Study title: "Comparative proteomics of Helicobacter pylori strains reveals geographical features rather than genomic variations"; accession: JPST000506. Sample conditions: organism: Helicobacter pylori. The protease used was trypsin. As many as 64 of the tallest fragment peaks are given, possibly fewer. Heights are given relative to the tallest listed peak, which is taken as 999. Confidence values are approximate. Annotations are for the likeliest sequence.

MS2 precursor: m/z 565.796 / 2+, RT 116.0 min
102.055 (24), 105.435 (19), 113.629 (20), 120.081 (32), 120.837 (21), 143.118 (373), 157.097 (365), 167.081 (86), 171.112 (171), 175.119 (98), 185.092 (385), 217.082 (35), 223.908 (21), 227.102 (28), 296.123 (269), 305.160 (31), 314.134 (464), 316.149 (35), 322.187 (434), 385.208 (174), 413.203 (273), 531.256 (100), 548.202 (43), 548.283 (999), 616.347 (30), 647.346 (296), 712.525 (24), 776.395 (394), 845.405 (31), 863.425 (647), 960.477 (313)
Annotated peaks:
102.055  immonium E
120.081  immonium F
143.118  a2
157.097  internal PS-CO
167.081  internal PS-H2O
171.112  b2
175.119  y1
185.092  internal PS
217.082  internal SE
227.102  internal PE
296.123  internal PSE-H2O
305.160  y2-NH3
314.134  internal PSE
316.149  internal SEV
322.187  y2
413.203  internal PSEV
531.256  y4-NH3
548.283  y4
647.346  y5
776.395  y6
863.425  y7
960.477  y8
Candidate: VAPSEVPEFR (0.99)
Mods: none; Matched intensity: 94%; Bonds covered: 7 of 9; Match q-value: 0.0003; Observed mass: 1129.577 Da; Residues the ladder does not order: V1-A2, P7-E8